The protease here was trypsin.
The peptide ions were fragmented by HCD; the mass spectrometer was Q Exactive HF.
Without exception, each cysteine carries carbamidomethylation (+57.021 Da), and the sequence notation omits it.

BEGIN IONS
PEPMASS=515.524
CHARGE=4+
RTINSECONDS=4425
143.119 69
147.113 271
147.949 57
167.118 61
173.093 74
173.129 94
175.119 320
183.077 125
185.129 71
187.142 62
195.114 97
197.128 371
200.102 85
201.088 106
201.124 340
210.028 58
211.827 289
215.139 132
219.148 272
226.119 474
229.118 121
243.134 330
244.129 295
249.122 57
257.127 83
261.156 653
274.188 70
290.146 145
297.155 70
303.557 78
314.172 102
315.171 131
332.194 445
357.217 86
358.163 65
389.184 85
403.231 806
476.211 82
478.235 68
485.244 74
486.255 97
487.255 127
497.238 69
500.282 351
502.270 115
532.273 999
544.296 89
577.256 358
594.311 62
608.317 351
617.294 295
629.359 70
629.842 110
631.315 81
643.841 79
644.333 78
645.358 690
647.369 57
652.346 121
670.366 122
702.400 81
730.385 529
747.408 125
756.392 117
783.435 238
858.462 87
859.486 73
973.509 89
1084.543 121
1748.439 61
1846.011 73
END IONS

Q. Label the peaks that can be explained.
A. 147.11 y1 +K, 261.16 y2 +N, 332.19 y3 +A, 403.23 y4 +A, 532.27 y5 +E, 645.36 y6 +I, 644.33 y17^3, 389.18 b3 +KME, 502.27 b4 +I, 617.29 b5 +D, 730.39 b6 +L, 973.51 b8 +KD, 487.26 b8^2, 608.32 b10^2 +LE, 643.84 b11^2 +A, 244.13 y2-NH3, 315.17 y3-NH3, 314.17 y6-H2O^2, 756.39 y7-NH3, 485.24 b4-NH3, 173.09 int(EA-CO), 183.08 int(EA-H2O), 200.10 int(AQ), 201.09 int(EA), 201.12 int(ID-CO), 215.14 int(EI-CO), 229.12 int(ID), 243.13 int(EI), 257.13 int(AAN), 357.22 int(DLK), 358.16 int(EID), 486.26 int(KDLE)

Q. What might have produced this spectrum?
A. {"KMEIDLKDLEAQIEAANK": "very strong, 99%"}

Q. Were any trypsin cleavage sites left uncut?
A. 2, on the C-terminal side of K1 and K7.